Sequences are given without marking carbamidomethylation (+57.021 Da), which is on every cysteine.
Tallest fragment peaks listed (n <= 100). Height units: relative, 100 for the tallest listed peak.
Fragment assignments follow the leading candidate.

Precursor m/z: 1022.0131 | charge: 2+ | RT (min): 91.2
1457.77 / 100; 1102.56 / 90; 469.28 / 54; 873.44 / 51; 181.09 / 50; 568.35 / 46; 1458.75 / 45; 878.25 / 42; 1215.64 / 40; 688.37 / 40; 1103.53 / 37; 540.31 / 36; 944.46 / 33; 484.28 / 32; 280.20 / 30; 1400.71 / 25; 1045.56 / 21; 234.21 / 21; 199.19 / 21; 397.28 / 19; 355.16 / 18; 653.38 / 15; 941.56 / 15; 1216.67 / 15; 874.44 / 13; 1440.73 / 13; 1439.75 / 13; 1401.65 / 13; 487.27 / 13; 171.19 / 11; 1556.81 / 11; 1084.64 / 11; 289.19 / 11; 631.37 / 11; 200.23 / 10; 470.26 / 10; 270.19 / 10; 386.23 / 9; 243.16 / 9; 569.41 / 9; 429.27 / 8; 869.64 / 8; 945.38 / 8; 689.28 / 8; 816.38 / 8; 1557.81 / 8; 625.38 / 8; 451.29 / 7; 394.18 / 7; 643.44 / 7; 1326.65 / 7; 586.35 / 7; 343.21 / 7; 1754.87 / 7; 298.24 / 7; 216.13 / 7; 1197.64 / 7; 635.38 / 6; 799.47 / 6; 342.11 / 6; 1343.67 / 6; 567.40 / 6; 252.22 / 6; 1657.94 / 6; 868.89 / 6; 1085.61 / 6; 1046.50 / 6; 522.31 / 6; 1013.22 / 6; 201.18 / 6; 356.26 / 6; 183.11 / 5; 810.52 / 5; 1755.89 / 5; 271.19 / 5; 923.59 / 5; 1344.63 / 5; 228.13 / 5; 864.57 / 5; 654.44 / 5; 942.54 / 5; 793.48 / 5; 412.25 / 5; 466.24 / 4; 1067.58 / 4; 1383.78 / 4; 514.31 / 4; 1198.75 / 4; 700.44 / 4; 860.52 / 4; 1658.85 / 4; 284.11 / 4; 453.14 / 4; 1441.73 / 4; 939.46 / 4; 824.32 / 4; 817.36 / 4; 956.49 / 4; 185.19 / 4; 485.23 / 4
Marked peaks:
234.21: y2+
397.28: y3+
484.28: y4+
631.37: y5+
688.37: y6+
816.38: y7+
873.44: y8+
944.46: y9+
1045.56: y10+
1102.56: y11+
1215.64: y12+
1343.67: y13+
1400.71: y14+
1457.77: y15+
1556.81: y16+
1657.94: y17+
1754.87: y18+
878.25: y18++
289.19: b2+
386.23: b3+
487.27: b4+
586.35: b5+
643.44: b6+
700.44: b7+
941.56: b9+
216.13: y2-H2O+
466.24: y4-H2O+
799.47: y7-NH3+
1084.64: y11-H2O+
1197.64: y12-H2O+
1326.65: y13-NH3+
1383.78: y14-NH3+
1439.75: y15-H2O+
1440.73: y15-NH3+
469.28: b4-H2O+
568.35: b5-H2O+
625.38: b6-H2O+
810.52: b8-H2O+
923.59: b9-H2O+
1013.22: parent-H2O++
470.26: b4-H2O+ 13C
485.23: y4+ 13C
569.41: b5-H2O+ 13C
689.28: y6+ 13C
817.36: y7+ 13C
874.44: y8+ 13C
942.54: b9+ 13C
945.38: y9+ 13C
1046.50: y10+ 13C
1103.53: y11+ 13C
1198.75: y12-H2O+ 13C
1216.67: y12+ 13C
1344.63: y13+ 13C
1401.65: y14+ 13C
1441.73: y15-NH3+ 13C
1458.75: y15+ 13C
1557.81: y16+ 13C
1658.85: y17+ 13C
1755.89: y18+ 13C
Proposed peptide: [Formyl]-FLPTVGGQLGTAGQGFSYSK (more likely than not, 80%) or none of these (less likely, 20%)

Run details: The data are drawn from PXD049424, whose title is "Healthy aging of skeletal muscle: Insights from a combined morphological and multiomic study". The sample was prepared from Homo sapiens. Cryosections lysed in SDS buffer with sonication, reduced (TCEP), alkylated (IAA), S-Trap trypsin digestion; nano-LC C18 120 min gradient, DIA acquisition on Orbitrap with iRT standards; MaxQuant library-based LFQ. Proteolysis was carried out with trypsin. Which instrument and fragmentation? Orbitrap Fusion Lumos and HCD. Fragment m/z values are accurate only to about 0.5.